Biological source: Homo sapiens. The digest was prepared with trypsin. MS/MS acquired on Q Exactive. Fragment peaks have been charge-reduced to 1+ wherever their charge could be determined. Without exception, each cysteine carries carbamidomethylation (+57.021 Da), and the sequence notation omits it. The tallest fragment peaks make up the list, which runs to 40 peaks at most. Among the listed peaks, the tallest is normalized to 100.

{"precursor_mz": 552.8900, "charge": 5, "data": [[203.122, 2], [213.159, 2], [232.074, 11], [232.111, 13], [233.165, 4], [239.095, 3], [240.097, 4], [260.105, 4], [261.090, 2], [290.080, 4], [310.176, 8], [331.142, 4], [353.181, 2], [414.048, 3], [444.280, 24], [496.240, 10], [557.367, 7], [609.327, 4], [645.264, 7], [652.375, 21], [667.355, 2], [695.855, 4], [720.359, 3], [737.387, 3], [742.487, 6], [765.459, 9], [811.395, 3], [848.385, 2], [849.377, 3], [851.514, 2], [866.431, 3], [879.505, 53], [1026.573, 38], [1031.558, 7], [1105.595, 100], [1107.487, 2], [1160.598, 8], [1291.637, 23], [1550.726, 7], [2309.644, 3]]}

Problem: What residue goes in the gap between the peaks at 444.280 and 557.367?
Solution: The peaks are 113.087 apart, matching leucine or isoleucine (L/I) with residue mass 113.084.

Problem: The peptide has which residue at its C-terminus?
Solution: K, lysine.

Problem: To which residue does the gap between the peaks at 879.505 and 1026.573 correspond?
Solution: Gap of 147.068 observed, consistent with residue mass 147.068 for phenylalanine (F).

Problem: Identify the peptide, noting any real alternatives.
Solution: LVRPADINFLACVMECEGKLPSLK 0.99

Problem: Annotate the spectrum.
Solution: 213.159 = b2, 232.074 = AC internal, 232.111 = CV-CO internal, 260.105 = CV internal, 261.090 = ME internal, 290.080 = EC internal, 331.142 = ACV internal, 444.280 = y4, 557.367 = y5, 652.375 = b6, 695.855 = y12++, 742.487 = y7, 765.459 = b7, 811.395 = y14++, 851.514 = a8, 879.505 = b8, 1026.573 = b9, 1031.558 = y9, 1160.598 = y10, 1291.637 = y11, 1550.726 = y13

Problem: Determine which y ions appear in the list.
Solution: y4, y5, y7, y9, y10, y11, y12, y13 and y14.